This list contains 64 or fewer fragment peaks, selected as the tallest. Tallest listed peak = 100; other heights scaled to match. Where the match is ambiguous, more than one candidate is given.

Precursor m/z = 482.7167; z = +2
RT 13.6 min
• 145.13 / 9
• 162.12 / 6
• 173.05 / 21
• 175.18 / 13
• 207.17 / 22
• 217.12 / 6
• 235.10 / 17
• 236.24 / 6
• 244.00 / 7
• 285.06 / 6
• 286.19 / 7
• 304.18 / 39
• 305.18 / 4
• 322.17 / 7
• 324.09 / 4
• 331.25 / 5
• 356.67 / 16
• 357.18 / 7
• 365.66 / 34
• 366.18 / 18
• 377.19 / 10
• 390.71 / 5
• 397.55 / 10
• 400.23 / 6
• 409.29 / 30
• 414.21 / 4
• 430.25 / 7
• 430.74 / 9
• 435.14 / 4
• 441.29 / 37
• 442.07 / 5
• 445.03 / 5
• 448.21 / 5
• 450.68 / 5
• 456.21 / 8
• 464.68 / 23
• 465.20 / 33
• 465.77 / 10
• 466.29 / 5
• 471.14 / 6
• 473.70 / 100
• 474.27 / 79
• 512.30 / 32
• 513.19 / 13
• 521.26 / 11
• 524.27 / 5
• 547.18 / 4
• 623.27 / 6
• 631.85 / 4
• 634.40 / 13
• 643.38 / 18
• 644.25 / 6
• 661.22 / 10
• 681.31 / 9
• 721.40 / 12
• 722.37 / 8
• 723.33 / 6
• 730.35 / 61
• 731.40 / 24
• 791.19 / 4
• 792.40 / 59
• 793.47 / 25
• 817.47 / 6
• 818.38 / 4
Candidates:
  FSSMAHER	confident, 99%
Modified residues: none
Share of listed intensity explained: 51%
Bonds covered: 7 of 7
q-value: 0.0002
Protein: asparagine synthase (glutamine-hydrolyzing) (AB1Y20_021799, A0AB34JMG7)
Residues: 87-94
Observed mass: 963.419 Da
Order not shown by the fragments: none
Annotated peaks: 175.18: y1, 304.18: y2, 441.29: y3, 512.30: y4, 643.38: y5, 730.35: y6, 365.66: y6 2+, 817.47: y7, 409.29: y7 2+, 235.10: b2, 322.17: b3, 524.27: b5, 661.22: b6, 286.19: y2-H2O, 356.67: y6-H2O 2+, 217.12: b2-H2O, 435.14: b4-H2O, 207.17: a2, 473.70: p-H2O 2+, 513.19: y4 13C, 644.25: y5 13C, 731.40: y6 13C

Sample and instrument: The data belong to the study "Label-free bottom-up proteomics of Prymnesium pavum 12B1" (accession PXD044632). The sample was prepared from Prymnesium parvum. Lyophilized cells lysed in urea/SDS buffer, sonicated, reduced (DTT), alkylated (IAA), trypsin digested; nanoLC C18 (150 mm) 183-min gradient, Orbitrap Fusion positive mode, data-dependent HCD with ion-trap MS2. Sample conditions: strain: 12B1; material: lyophilized cell pellet; extract: tryptic peptides (urea/SDS lysate). Proteolysis was carried out with trypsin. Note that the data were acquired on Orbitrap Fusion with CID fragmentation. Fragment m/z values are accurate only to about 0.5.